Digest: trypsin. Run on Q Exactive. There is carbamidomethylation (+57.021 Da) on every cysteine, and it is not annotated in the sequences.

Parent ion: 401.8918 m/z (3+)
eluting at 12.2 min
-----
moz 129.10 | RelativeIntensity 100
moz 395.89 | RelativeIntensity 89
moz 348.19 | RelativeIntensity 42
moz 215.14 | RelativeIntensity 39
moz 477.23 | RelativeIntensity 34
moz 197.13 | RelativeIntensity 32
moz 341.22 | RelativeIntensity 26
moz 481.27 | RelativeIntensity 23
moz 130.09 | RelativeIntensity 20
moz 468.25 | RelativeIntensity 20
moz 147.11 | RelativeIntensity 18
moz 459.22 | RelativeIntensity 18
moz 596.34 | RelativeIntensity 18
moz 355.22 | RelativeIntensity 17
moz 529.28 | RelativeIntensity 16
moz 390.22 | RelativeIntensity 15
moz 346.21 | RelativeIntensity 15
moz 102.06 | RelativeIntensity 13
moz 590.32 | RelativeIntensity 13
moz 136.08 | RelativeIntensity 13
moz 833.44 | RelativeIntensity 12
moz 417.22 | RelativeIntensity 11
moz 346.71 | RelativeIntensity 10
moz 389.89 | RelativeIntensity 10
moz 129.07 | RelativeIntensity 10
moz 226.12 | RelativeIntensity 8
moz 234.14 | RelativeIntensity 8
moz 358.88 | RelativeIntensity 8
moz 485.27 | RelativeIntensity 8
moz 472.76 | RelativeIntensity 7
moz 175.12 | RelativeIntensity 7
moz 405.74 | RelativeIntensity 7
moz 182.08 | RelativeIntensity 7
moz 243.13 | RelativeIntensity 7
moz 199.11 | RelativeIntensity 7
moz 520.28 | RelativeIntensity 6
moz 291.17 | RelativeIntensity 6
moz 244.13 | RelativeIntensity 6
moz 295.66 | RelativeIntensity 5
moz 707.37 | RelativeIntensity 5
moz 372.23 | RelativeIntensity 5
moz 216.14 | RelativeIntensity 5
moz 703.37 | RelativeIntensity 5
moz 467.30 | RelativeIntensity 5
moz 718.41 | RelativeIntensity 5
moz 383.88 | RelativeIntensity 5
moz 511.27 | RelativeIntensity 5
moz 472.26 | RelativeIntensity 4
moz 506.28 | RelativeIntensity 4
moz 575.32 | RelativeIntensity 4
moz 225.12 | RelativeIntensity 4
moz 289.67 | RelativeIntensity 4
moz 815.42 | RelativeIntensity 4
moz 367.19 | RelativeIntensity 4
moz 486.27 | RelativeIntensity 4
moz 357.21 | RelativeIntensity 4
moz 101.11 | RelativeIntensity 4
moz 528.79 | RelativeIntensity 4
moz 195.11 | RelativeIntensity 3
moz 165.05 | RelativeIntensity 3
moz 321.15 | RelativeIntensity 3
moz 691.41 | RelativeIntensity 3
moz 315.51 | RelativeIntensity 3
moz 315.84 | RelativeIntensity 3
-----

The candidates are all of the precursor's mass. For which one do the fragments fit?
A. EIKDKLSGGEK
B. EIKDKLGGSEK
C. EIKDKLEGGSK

Candidate C: EIKDKLEGGSK. Totals of matched b and y ions: 11 for A, 11 for B and 13 for C.

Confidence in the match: 0.99
Ions assigned: imm(K) 101.11 | a1 102.06 | y1-H2O 129.10 | y1-NH3 130.09 | y1 147.11 | a2 215.14 | y2-H2O 216.14 | b2-H2O 225.12 | y2 234.14 | b2 243.13 | internal KD 244.13 | y3 291.17 | y6++ 295.66 | y4 348.19 | b6-H2O++ 355.22 | internal IKD 357.21 | y10+++ 358.88 | internal KDK 372.23 | parent-H2O+++ 395.89 | y8++ 417.22 | y5-H2O 459.22 | b4-H2O 468.25 | y9-H2O++ 472.26 | y9-NH3++ 472.76 | y5 477.23 | y9++ 481.27 | b10-H2O++ 520.28 | b10++ 529.28 | y6 590.32 | b5-H2O 596.34 | y7 718.41 | y8-H2O 815.42 | y8 833.44